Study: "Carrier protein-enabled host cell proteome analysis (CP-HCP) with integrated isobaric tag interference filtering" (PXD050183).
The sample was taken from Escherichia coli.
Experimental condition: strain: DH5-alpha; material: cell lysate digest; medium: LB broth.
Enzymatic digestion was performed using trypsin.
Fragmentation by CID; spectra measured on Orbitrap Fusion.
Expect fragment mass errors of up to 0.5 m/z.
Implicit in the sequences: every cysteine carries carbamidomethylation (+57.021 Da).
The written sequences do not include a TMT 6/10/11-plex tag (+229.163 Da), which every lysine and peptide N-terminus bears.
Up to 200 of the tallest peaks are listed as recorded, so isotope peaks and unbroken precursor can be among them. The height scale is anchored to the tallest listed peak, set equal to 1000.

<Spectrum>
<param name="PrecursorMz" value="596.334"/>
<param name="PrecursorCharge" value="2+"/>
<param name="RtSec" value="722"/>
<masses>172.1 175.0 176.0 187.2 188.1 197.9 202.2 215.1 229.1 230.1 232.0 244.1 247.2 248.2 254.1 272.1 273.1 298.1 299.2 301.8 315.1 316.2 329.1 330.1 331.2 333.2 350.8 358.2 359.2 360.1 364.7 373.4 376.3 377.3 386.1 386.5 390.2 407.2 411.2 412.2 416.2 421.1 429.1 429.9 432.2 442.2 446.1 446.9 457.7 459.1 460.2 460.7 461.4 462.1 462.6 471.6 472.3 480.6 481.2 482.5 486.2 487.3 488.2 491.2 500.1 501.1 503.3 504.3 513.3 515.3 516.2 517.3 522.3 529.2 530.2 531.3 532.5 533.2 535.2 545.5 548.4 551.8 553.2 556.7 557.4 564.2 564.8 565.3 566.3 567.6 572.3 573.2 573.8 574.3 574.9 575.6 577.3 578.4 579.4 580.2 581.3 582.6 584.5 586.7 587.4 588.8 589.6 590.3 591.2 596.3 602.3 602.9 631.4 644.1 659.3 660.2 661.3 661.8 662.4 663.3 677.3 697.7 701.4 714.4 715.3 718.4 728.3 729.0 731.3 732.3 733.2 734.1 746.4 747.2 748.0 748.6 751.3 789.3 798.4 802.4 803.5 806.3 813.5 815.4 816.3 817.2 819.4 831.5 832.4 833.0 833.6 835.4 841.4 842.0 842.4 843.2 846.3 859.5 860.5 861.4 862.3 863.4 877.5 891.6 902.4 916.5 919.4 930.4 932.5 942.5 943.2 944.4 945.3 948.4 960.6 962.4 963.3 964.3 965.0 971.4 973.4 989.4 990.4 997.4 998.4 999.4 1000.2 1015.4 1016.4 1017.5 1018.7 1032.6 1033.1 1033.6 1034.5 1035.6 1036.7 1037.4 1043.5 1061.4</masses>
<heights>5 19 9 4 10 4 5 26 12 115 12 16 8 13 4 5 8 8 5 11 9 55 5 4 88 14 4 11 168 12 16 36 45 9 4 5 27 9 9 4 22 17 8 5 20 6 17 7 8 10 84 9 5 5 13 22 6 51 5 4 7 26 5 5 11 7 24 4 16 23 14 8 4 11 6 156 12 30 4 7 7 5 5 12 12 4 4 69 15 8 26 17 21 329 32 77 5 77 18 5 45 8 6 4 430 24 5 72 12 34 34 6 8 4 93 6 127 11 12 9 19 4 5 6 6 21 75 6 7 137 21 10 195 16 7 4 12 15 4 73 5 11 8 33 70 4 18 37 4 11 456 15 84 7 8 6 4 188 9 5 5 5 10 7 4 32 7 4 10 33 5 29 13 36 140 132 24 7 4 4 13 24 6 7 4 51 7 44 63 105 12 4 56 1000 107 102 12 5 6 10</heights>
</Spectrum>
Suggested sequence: ETAAGSLTGR
Match confidence: 0.99
Could also be: none close
PTMs: only the fixed ones; Molecular formula: C46[13C]4H87N14[15N]O18; From protein: Flavodoxin/ferredoxin--NADP reductase (fpr, P28861); Taxon: Escherichia coli; Precursor neutral mass: 1190.653 Da; Order not shown by the fragments: none
Explained peaks:
215.1 y2-NH3
316.2 y3-NH3
331.2 a1
359.2 b1
360.1 b1 M+1
460.2 b2
503.3 a3
515.3 y5-H2O
531.3 b3
532.5 b3 M+1
533.2 y5
572.3 y6-H2O
574.3 a4
587.4 parent-H2O++
590.3 y6
591.2 y6 M+1
602.3 b4
659.3 b5
660.2 b5 M+1
661.3 y7
718.4 a6
728.3 b6-H2O
732.3 y8
733.2 y8 M+1
746.4 b6
747.2 b6 M+1
815.4 y9-H2O
816.3 y9-NH3
817.2 y9-NH3 M+1
831.5 a7
833.6 y9
841.4 b7-H2O
859.5 b7
860.5 b7 M+1
942.5 b8-H2O
960.6 b8
999.4 b9-H2O
1017.5 b9
1018.7 b9 M+1